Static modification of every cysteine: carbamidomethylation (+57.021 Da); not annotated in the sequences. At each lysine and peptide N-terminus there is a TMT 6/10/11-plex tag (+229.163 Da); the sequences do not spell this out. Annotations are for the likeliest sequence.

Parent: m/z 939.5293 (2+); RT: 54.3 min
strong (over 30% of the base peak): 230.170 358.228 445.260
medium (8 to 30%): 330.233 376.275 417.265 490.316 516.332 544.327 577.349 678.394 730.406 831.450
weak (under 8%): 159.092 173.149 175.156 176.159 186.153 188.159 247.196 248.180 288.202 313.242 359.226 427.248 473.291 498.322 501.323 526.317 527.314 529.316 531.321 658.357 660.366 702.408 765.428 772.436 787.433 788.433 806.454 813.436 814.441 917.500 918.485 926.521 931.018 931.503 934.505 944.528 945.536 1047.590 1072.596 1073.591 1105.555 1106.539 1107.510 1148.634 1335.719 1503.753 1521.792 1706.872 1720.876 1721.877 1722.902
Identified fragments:
  159.092 imm(W)
  230.170 whole tag
  330.233 a1
  358.228 b1
  376.275 y1
  417.265 a2
  427.248 b2-H2O
  445.260 b2
  473.291 y2-NH3
  490.316 y2
  516.332 a3
  526.317 b3-H2O
  544.327 b3
  577.349 y3
  678.394 y4
  702.408 a4
  730.406 b4
  788.433 y5-H2O
  806.454 y5
  813.436 b5-H2O
  831.450 b5
  926.521 b6-H2O
  931.018 p-NH3^2
  934.505 y6
  944.528 b6
  1047.590 y7
  1072.596 b7
  1148.634 y8
Suggested sequence: QSVWTLQQTSNK (confidence 99%)
Modified residues: only the fixed ones | Calculated mass: 1877.0413 Da | Matched intensity: 73% | Backbone bonds with an ion: 11 of 11 | Taxon: Mus musculus | Measured neutral mass: 1877.044 Da

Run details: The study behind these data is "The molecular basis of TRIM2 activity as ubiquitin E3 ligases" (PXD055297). The study's record names Homo sapiens and Mus musculus. Sample conditions: method: TMT isobaric labelling, high pH reversed-phase fractionation, nanoLC-MS/MS DDA; fraction: fraction 3. The digesting enzyme was trypsin. The data were collected using HCD fragmentation.